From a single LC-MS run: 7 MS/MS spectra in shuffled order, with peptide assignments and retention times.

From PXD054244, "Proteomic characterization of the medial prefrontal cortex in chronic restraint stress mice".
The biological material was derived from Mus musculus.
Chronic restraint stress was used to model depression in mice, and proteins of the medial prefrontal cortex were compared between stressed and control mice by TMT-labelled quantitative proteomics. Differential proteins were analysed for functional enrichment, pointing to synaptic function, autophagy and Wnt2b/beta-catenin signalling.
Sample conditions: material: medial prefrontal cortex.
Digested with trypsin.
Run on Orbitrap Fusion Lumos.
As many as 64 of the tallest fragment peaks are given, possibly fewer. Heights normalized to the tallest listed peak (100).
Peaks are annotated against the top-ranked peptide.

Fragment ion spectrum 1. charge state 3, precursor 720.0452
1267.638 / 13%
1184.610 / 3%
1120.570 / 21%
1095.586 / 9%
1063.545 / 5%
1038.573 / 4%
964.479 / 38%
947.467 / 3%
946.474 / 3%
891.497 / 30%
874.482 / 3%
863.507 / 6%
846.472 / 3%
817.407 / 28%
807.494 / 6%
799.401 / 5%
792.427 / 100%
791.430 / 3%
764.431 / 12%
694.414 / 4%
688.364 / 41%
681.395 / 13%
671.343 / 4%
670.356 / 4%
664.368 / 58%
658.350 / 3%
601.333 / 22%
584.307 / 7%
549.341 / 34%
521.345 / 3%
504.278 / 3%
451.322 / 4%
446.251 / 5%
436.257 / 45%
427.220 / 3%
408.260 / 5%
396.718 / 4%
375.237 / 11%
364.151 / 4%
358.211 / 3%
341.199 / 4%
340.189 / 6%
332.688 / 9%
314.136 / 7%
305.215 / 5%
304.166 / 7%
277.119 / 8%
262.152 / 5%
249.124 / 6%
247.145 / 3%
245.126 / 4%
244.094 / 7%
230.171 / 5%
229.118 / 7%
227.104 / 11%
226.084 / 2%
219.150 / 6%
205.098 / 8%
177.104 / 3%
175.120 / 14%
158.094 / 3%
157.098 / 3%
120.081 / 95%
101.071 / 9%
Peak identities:
175.120,y1
262.152,y2
375.237,y3
504.278,y4
601.333,y5
688.364,y6
817.407,y7
964.479,y8
1063.545,y9
1120.570,y10
1267.638,y11
436.257,b1
549.341,b2
664.368,b3
792.427,b4
891.497,b5
1038.573,b6
1095.586,b7
158.094,y1-NH3
245.126,y2-NH3
358.211,y3-NH3
584.307,y5-NH3
670.356,y6-H2O
671.343,y6-NH3
799.401,y7-H2O
946.474,y8-H2O
408.260,a1
521.345,a2
764.431,a4
863.507,a5
157.098,int(GV)
177.104,int(FG-CO)
205.098,int(FG)
219.150,int(VF-CO)
227.104,int(PE)
229.118,int(ID)
244.094,int(DQ)
247.145,int(VF)
249.124,int(FE-CO)
277.119,int(FE)
304.166,int(VFG)
314.136,int(ESP)
340.189,int(PEL)
364.151,int(FES)
427.220,int(SPEL)
101.071,immonium Q
120.081,immonium F
305.215,tag ion
Best hit: (tmtpro)-MIDQVFGVFESPELSR
Estimated confidence: 99%
Could also be: none
Elution time: 59.0 minutes

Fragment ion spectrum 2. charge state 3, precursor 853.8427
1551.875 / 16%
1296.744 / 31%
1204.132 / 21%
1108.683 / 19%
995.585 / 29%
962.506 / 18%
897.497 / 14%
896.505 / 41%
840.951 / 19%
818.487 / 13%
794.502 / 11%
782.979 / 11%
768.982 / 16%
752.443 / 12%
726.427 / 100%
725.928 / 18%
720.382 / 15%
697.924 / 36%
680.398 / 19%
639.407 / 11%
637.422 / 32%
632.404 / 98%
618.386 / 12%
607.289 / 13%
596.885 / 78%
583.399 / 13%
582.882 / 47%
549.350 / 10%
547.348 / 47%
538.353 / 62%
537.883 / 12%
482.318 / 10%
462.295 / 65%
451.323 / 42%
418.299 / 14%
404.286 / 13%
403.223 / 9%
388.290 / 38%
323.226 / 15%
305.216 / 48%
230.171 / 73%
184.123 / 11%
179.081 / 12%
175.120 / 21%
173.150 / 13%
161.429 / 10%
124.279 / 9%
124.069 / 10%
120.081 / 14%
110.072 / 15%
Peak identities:
451.323,y1
538.353,y2
637.422,y3
752.443,y4
896.505,y6
995.585,y7
462.295,b3(2+)
547.348,b5(2+)
596.885,b6(2+)
632.404,b7(2+)
697.924,b8(2+)
726.427,b9(2+)
782.979,b10(2+)
305.216,tag ion
Best hit: (tmtpro)-K(tmtpro)ADIGVAMGIVGSDVSK(tmtpro)
Estimated confidence: 99%
Could also be: none
Elution time: 47.2 minutes

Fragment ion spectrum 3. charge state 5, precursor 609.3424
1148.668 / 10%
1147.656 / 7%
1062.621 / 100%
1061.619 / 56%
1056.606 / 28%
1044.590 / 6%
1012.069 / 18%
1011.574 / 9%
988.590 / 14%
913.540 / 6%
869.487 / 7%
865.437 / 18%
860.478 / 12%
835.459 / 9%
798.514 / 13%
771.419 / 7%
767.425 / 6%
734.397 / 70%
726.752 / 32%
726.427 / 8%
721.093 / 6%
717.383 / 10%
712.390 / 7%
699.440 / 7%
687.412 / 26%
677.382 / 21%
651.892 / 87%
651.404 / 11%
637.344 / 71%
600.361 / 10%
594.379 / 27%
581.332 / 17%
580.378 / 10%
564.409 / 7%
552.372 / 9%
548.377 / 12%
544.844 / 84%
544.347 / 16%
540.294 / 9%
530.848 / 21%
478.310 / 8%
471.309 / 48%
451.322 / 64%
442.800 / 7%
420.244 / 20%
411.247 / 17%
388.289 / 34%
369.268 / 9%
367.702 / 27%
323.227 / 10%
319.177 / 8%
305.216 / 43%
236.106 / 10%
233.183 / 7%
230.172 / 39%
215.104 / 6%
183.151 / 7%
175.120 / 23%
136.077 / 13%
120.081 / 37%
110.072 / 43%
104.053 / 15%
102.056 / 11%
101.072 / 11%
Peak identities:
175.120,y1
411.247,y3
540.294,y4
637.344,y5
319.177,y5(2+)
734.397,y6
367.702,y6(2+)
865.437,y7
771.419,y10(2+)
369.268,b1(2+)
442.800,b2(2+)
471.309,b3(2+)
544.844,b4(2+)
594.379,b5(2+)
651.892,b6(2+)
687.412,b7(2+)
726.752,b11(3+)
215.104,int(VD)
677.382,int(K(tmtpro)ED)
101.072,immonium Q
102.056,immonium E
104.053,immonium M
110.072,immonium H
120.081,immonium F
305.216,tag ion
Best hit: (tmtpro)-K(tmtpro)FGFVDAQK(tmtpro)EDMPPEHVR
Estimated confidence: 99%
Could also be: none
Elution time: 33.8 minutes

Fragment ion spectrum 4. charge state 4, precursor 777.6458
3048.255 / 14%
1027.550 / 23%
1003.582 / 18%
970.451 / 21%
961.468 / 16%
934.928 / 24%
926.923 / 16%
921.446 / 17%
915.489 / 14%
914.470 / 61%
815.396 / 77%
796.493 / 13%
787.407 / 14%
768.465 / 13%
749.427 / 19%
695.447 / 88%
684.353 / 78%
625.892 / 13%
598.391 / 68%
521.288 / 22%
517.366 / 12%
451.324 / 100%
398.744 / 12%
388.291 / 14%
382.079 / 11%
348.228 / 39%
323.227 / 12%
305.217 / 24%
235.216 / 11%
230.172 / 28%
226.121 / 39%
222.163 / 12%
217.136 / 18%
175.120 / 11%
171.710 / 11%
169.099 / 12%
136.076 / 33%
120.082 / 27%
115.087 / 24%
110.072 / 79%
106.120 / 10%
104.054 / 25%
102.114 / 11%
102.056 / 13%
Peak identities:
451.324,y1
598.391,y2
695.447,y3
348.228,y3(2+)
796.493,y4
398.744,y4(2+)
521.288,b2
684.353,b3
815.396,b4
914.470,b5
1027.550,b6
934.928,b14(2+)
970.451,b15(2+)
1003.582,y6-H2O
787.407,a4
226.121,int(PQ)
102.056,immonium E
104.054,immonium M
110.072,immonium H
120.082,immonium F
136.076,immonium Y
305.217,tag ion
Best hit: (tmtpro)-SEYMVIEEGGMNHSAFPQTPFK(tmtpro)
Estimated confidence: 99%
Could also be: none
Elution time: 45.9 minutes

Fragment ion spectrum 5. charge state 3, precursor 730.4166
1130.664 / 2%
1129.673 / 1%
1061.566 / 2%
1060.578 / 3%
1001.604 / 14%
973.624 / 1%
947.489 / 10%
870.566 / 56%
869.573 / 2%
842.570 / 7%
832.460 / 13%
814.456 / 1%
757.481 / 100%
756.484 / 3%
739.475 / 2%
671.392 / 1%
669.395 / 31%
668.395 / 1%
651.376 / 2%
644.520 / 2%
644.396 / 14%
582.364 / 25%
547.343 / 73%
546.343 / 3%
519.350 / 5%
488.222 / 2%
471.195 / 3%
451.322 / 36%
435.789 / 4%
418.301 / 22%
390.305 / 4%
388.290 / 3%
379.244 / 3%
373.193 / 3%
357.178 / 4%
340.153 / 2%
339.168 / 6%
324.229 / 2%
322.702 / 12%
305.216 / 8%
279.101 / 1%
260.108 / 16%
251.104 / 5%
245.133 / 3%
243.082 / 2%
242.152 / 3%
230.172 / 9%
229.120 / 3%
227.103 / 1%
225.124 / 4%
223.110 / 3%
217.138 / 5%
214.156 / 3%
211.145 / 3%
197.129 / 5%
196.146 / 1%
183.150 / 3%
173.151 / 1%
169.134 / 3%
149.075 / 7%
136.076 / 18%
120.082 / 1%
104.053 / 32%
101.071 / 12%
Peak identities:
451.322,y1
582.364,y2
669.395,y3
832.460,y4
947.489,y5
1060.578,y6
418.301,b1
547.343,b2
644.396,b3
757.481,b4
870.566,b5
1001.604,b6
1129.673,b7
814.456,y4-H2O
739.475,b4-H2O
390.305,a1
519.350,a2
842.570,a5
183.150,int(PL-CO)
211.145,int(PL)
214.156,int(QL-CO)
217.138,int(LM-CO)
223.110,int(YS-CO)
227.103,int(EP)
229.120,int(LD)
242.152,int(QL)
245.133,int(LM)
251.104,int(YS)
260.108,int(MQ)
279.101,int(DY)
324.229,int(PLL)
357.178,int(QLD)
373.193,int(LMQ)
488.222,int(MQLD)
101.071,immonium Q
104.053,immonium M
136.076,immonium Y
305.216,tag ion
Best hit: (tmtpro)-LEPLLMQLDYSMK(tmtpro)
Estimated confidence: 99%
Could also be: none
Elution time: 59.0 minutes

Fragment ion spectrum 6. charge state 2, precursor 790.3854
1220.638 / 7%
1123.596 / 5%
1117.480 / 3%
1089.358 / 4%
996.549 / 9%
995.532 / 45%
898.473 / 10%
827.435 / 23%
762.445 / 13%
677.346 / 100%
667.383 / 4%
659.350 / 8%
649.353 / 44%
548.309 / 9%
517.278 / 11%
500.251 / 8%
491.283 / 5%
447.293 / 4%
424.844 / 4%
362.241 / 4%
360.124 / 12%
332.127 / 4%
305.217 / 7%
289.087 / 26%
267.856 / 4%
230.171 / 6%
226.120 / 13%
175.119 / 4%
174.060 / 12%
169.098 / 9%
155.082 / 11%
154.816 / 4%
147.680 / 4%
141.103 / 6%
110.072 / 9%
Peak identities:
175.119,y1
517.278,y5
659.350,y7
827.435,y9
898.473,y10
995.532,y11
1123.596,y13
1220.638,y14
174.060,b1
289.087,b2
360.124,b3
500.251,y5-NH3
332.127,a3
226.120,int(APG)
Best hit: (ac)-MDAPGAPAPAAAPSSAR
Estimated confidence: 99%
Could also be: none
Elution time: 29.5 minutes

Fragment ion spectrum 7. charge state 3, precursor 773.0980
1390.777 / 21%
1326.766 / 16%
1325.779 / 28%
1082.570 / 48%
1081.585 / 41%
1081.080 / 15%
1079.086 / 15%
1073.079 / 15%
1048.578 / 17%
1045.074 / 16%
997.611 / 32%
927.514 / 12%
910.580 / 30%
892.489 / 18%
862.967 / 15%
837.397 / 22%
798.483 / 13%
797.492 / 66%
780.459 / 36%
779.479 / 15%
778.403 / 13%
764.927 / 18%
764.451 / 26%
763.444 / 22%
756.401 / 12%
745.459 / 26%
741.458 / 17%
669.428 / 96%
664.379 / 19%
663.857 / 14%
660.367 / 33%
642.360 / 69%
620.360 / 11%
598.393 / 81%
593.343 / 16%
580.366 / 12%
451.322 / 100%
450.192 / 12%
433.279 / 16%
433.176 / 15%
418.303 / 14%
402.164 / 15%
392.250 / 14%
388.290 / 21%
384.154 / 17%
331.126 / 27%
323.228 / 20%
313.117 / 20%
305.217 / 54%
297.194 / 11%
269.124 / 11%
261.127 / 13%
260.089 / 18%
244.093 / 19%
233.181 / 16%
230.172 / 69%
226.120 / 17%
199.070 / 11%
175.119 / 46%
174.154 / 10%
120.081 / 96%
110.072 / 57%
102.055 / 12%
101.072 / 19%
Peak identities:
175.119,y1
593.343,y5
664.379,y6
763.444,y7
892.489,y8
1048.578,y10
392.250,b1
837.397,b5
663.857,b7(2+)
862.967,b11(2+)
927.514,b12-H2O(2+)
102.055,immonium E
120.081,immonium F
305.217,tag ion
Best hit: (tmtpro)-SENSDK(tmtpro)GVEVAFLGTR
Estimated confidence: 99%
Could also be: none
Elution time: 38.1 minutes